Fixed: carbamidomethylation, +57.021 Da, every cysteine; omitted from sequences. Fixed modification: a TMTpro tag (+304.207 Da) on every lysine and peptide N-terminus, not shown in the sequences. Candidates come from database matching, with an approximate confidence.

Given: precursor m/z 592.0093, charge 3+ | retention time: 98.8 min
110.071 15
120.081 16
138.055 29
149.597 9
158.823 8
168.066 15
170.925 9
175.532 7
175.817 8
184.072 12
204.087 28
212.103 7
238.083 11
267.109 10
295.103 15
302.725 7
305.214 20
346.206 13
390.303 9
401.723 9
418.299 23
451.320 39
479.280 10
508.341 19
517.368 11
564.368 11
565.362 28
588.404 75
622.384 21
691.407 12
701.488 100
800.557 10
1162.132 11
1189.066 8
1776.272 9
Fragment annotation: intact tag at 305.214 | y5-H3PO4²⁺ at 346.206 | a1 at 390.303 | b1 at 418.299 | y1 at 451.320 | y2 at 508.341 | b2 at 517.368 | y3 at 565.362 | b3 at 588.404 | y4 at 622.384 | y5-H3PO4 at 691.407 | b4 at 701.488 | b5 at 800.557
Peptide call: IVALVGQS(+79.97)GGGK
Confidence: very strong
Formula: C63[13C]14H135N16[15N]4O24P | Calculated mass: 1773.0047 Da | Bonds covered: 9 of 11 | Protein match: Mitochondrial potassium channel ATP-binding subunit (Abcb8, Q5RKI8) | Organism: Rattus norvegicus

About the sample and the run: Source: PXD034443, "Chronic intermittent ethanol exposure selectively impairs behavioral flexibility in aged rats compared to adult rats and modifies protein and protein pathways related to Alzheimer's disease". Origin (species): Rattus norvegicus. Recorded for this sample: material: hippocampus; time: young adult (8 weeks old at start); extract: phosphopeptide enrichment; tmt mix: ethanol gavage and water gavage rats; fraction: 3. Digested with trypsin. Instrument | Q Exactive HF.